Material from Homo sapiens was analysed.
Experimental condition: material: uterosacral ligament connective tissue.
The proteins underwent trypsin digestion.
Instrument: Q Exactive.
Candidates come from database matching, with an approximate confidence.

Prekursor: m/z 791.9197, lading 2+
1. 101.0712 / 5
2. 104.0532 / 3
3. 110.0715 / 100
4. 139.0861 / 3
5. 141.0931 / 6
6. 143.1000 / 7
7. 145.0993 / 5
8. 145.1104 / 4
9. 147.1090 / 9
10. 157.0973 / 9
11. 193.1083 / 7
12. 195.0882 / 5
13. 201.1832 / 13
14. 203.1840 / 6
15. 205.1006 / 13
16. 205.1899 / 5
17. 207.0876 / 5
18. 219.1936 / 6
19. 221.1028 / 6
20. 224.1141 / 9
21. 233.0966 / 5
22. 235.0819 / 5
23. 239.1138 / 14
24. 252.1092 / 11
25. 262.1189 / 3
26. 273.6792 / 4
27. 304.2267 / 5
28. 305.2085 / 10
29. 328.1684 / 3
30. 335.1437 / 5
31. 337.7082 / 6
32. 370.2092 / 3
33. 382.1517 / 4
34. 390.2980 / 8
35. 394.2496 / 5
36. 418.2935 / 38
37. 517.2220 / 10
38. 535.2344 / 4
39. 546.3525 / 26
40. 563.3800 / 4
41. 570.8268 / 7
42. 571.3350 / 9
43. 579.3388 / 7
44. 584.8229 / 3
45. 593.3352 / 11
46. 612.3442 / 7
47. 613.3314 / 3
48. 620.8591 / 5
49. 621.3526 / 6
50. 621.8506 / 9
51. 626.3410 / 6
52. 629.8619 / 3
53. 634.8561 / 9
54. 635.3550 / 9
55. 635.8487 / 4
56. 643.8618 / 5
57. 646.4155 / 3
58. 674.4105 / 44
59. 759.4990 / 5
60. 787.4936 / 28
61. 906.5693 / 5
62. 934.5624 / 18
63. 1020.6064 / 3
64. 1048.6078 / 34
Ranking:
#1 [iTRAQ8plex]-LQQLFNHTMF | 99%
Calculated mass: 1581.8280 Da; Precursor error: -2.0 ppm; Bond coverage: 8 of 9; Observed mass: 1581.825 Da; Termini: one end was not made by the enzyme; Order taken from the database: M9-F10
Peak assignments:
imm. Q 101.07
imm. M 104.05
imm. H 110.07
internal TM-CO 205.10
internal HT-H2O 221.10
internal NH-CO 224.11
internal TM 233.10
internal HT 239.11
internal NH 252.11
internal FN 262.12
internal QQL 370.21
a1 390.30
b1 418.29
y4-H2O 517.22
y4 535.23
b2 546.35
b7-NH3^2+ 584.82
b7^2+ 593.34
b8-H2O^2+ 634.86
b8-H2O^2+ isotope 635.36
b8^2+ 643.86
a3 646.42
b3 674.41
a4 759.50
b4 787.49
a5 906.57
b5 934.56
a6 1020.61
b6 1048.61